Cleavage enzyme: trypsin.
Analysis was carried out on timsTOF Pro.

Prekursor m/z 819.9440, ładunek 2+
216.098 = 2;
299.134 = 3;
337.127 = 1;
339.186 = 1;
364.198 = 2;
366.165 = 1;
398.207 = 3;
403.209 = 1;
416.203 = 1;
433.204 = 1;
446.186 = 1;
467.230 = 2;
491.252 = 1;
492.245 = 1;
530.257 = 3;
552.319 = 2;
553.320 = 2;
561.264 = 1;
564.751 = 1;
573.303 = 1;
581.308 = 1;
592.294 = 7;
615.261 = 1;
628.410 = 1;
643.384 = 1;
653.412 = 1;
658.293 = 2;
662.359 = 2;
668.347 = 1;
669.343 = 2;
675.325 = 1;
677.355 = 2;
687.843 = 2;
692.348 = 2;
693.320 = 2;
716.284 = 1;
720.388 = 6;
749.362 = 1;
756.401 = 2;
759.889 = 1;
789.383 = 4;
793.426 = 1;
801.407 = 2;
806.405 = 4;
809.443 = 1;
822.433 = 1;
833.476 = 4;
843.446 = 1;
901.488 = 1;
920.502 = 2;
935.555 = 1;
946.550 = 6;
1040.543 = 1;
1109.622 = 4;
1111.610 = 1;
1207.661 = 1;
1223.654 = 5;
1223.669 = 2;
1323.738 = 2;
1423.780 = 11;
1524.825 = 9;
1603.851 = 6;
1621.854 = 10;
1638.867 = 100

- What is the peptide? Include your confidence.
  1. NTTVNYILKTENTK 0.99

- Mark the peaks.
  [(491.25, "y4"), (592.29, "y5"), (720.39, "y6"), (833.48, "y7"), (946.55, "y8"), (1109.62, "y9"), (1223.67, "y10"), (1423.78, "y12"), (1524.83, "y13"), (216.10, "b2"), (530.26, "b5"), (693.32, "b6"), (806.41, "b7"), (299.13, "b3-H2O"), (398.21, "b4-H2O"), (789.38, "b7-NH3"), (687.84, "b12-NH3 2+"), (1638.87, "precursor"), (446.19, "internal-TENT")]

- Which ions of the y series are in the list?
  y4, y5, y6, y7, y8, y9, y10, y12 and y13.

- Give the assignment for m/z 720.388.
  m/z 720.388 is identified as y6, representing the last 6 residues (KTENTK), charge 1+.

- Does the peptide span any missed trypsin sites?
  Yes: after K9 (1 in all).